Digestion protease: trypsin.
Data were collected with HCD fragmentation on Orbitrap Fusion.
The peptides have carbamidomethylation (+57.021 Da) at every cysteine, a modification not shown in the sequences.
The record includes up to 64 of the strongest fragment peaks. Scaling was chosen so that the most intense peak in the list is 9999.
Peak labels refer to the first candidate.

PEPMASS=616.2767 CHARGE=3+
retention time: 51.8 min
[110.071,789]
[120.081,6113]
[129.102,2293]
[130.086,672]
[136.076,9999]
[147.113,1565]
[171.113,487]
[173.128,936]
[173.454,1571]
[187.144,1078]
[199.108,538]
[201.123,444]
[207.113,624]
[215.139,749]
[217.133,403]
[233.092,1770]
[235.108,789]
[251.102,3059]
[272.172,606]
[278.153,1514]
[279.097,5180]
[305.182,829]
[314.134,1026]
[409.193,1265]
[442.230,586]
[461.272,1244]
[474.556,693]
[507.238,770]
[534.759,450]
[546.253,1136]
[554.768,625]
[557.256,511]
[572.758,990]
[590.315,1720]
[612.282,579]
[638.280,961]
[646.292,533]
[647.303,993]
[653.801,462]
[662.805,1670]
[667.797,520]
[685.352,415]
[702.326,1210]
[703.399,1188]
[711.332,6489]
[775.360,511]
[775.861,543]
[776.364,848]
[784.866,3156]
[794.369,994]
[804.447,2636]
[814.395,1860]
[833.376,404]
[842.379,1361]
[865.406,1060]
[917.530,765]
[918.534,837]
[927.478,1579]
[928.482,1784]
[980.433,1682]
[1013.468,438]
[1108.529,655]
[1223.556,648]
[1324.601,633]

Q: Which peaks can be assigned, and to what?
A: 136.076 = imm(Y); 711.332 = y12++; 120.081 = imm(F); 279.097 = b2; 784.866 = y13++; 251.102 = a2; 129.102 = y1-H2O; 980.433 = y8; 662.805 = y11++; 147.113 = y1; 278.153 = y2; 842.379 = y14++; 409.193 = y3; 702.326 = y12-H2O++; 546.253 = y4; 865.406 = y7; 314.134 = internal PTD; 794.369 = y6; 647.303 = y5; 776.364 = y6-H2O; 110.071 = imm(H); 474.556 = y12+++; 130.086 = y1-NH3; 1108.529 = y9; 1223.556 = y10; 1324.601 = y11; 554.768 = y9++; 442.230 = internal PTDK; 612.282 = y10++; 775.861 = y13-H2O++; 199.108 = internal PT; 557.256 = internal PTDKD; 171.113 = internal PT-CO; 653.801 = y11-H2O++; 833.376 = y14-H2O++

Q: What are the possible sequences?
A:
* YDFPTDKDAFTHMMK - 0.99
Probably co-isolated: KIVDNDEIITIEGVGTK [z=3] - 305.182 = y3; 461.272 = y5; 590.315 = y6; 685.352 = b6; 703.399 = y7; 804.447 = y8; 814.395 = b7; 917.530 = y9; 927.478 = b8